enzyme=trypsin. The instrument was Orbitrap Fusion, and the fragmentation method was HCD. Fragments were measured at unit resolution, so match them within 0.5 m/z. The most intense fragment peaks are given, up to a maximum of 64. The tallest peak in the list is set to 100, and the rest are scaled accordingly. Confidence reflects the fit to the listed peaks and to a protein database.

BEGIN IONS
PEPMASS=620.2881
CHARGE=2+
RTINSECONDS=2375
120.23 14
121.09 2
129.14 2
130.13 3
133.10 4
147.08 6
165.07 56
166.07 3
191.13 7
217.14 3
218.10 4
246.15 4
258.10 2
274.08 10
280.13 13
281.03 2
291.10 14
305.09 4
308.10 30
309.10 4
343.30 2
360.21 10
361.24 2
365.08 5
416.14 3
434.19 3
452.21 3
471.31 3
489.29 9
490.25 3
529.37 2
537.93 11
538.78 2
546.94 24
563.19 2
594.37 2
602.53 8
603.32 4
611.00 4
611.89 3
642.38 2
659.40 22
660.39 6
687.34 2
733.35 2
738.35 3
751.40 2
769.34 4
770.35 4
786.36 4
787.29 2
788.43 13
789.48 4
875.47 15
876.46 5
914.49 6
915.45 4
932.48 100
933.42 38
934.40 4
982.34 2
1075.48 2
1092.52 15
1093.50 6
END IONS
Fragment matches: 147.08: y1 +K | 246.15: y2 +V | 360.21: y3 +N | 489.29: y4 +E | 659.40: y6 +GL | 788.43: y7 +E | 875.47: y8 +S | 932.48: y9 +G | 1092.52: y10 +C(cam) | 546.94: y10++ | 308.10: b2 +FC(cam) | 365.08: b3 +G | 452.21: b4 +S | 751.40: b7 +EGL | 1093.50: b10 +ENV | 129.14: y1-H2O | 130.13: y1-NH3 | 343.30: y3-NH3 | 471.31: y4-H2O | 642.38: y6-NH3 | 770.35: y7-H2O | 914.49: y9-H2O | 537.93: y10-H2O++ | 291.10: b2-NH3 | 434.19: b4-H2O | 563.19: b5-H2O | 733.35: b7-H2O | 280.13: a2 | 361.24: y3 iso1 | 490.25: y4 iso1 | 660.39: y6 iso1 | 789.48: y7 iso1 | 876.46: y8 iso1 | 933.42: y9 iso1
Candidates, best first:
* FC(cam)GSEGLENVK (very high)
Chemical formula: C52H82N14O19S; Backbone bonds with an ion: 9 of 10; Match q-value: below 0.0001; Residues the ladder does not order: G6-L7